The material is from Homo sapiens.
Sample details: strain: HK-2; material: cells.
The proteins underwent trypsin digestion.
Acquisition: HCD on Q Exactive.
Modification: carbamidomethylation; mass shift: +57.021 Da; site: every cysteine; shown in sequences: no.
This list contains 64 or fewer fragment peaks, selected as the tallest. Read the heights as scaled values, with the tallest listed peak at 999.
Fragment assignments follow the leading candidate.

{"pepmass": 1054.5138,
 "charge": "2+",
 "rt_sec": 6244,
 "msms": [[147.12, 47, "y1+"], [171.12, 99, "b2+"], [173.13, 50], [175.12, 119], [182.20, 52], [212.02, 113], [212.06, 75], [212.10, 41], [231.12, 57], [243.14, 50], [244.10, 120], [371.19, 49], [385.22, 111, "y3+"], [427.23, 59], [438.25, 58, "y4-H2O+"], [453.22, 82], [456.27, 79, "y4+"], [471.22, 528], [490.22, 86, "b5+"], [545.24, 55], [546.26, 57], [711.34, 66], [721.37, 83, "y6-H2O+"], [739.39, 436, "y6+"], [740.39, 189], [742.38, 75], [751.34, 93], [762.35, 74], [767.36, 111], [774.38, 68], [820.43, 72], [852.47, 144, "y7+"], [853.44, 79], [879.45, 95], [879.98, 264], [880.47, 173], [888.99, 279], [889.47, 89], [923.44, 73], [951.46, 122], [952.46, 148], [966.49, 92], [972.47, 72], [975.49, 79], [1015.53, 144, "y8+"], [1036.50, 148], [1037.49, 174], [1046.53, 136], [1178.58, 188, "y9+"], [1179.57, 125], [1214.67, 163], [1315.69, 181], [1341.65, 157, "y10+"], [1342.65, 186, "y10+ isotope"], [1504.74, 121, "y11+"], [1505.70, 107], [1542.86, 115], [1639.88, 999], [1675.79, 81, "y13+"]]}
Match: AVFDGNYYYYLPWAHTK 99%
PTMs: none | Elemental formula: C104H134N22O26 | Calculated monoisotopic mass: 2106.9840 Da | Precursor error: +13.8 ppm | Protein match: Myoferlin (MYOF, Q9NZM1) | Organism: Homo sapiens